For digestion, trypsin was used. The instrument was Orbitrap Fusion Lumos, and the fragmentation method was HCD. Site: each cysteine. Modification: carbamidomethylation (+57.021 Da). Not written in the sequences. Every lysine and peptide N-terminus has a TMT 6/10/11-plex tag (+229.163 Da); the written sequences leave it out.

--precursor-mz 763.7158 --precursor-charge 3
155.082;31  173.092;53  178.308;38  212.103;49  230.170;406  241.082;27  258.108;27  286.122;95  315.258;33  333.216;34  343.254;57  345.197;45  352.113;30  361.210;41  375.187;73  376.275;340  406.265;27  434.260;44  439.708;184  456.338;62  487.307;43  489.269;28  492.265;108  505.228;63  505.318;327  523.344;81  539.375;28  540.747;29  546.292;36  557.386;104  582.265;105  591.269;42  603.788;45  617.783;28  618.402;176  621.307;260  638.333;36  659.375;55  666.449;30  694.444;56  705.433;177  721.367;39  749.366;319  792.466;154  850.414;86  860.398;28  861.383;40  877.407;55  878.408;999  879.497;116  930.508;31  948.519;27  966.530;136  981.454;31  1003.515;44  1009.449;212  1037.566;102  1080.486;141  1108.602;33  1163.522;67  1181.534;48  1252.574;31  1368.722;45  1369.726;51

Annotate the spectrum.
376.275 y1 +K
505.318 y2 +E
618.402 y3 +L
705.433 y4 +S
792.466 y5 +S
879.497 y6 +S
966.530 y7 +S
1037.566 y8 +A
1108.602 y9 +A
345.197 b1 +D
492.265 b2 +F
621.307 b3 +E
749.366 b4 +Q
878.408 b5 +E
1009.449 b6 +M
1080.486 b7 +A
1181.534 b8 +T
1252.574 b9 +A
487.307 y2-H2O
948.519 y7-H2O
546.292 y9-NH3^2
860.398 b5-H2O
861.383 b5-NH3
1163.522 b8-H2O
721.367 a4
850.414 a5
981.454 a6
155.082 int(AT-H2O)
173.092 int(AT)
258.108 int(EQ)
375.187 int(SSSL)
230.170 intact tag

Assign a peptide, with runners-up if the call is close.
DFEQEMATAASSSSLEK (0.99)

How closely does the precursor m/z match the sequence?
Since the calculated m/z is 763.7155, the error works out to +0.3 ppm.

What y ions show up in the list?
y1, y2, y3, y4, y5, y6, y7, y8 and y9.